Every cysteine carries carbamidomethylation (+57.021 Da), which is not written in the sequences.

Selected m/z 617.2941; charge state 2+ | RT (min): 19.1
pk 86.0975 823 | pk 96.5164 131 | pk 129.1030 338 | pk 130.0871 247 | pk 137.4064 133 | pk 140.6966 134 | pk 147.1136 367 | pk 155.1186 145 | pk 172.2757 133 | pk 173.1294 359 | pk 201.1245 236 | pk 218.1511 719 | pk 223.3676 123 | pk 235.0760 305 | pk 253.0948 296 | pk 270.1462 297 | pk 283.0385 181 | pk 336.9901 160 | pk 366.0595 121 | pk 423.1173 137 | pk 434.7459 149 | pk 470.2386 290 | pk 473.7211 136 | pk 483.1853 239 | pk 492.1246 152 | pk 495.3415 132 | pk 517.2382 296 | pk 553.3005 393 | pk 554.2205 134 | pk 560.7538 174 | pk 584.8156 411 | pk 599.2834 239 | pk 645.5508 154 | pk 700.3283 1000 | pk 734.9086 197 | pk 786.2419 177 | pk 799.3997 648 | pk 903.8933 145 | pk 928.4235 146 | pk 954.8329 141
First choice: LSSM[+15.9949]VTEHDAK
Probability correct: 99%
Bonds covered: 9 of 10; Source protein: Tyrosine--tRNA ligase (YARS1, A0A671U9R7); Species: Sparus aurata; Observed mass: 1232.574 Da; Order taken from the database: H8-D9
Assigned peaks:
pk 86.0975 823 (imm(L/I)) | pk 96.5164 131 (none) | pk 129.1030 338 (y1-18) | pk 130.0871 247 (y1-17) | pk 137.4064 133 (none) | pk 140.6966 134 (none) | pk 147.1136 367 (y1) | pk 155.1186 145 (none) | pk 172.2757 133 (none) | pk 173.1294 359 (a2) | pk 201.1245 236 (b2) | pk 218.1511 719 (y2) | pk 223.3676 123 (none) | pk 235.0760 305 (internal-SM[+15.9949]) | pk 253.0948 296 (internal-HD) | pk 270.1462 297 (b3-18) | pk 283.0385 181 (none) | pk 336.9901 160 (none) | pk 366.0595 121 (none) | pk 423.1173 137 (none) | pk 434.7459 149 (none) | pk 470.2386 290 (y4) | pk 473.7211 136 (y8^2) | pk 483.1853 239 (internal-TEHD) | pk 492.1246 152 (none) | pk 495.3415 132 (none) | pk 517.2382 296 (y9^2) | pk 553.3005 393 (none) | pk 554.2205 134 (none) | pk 560.7538 174 (y10^2) | pk 584.8156 411 (none) | pk 599.2834 239 (y5) | pk 645.5508 154 (none) | pk 700.3283 1000 (y6) | pk 734.9086 197 (none) | pk 786.2419 177 (none) | pk 799.3997 648 (y7) | pk 903.8933 145 (none) | pk 928.4235 146 (y8-18) | pk 954.8329 141 (none)

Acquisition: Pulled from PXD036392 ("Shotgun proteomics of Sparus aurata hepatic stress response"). Taxon: Sparus aurata. Conditions of this sample: material: liver; trial: net handling; time: 45 days. For digestion, trypsin was used. Mass spectrometer: Q Exactive.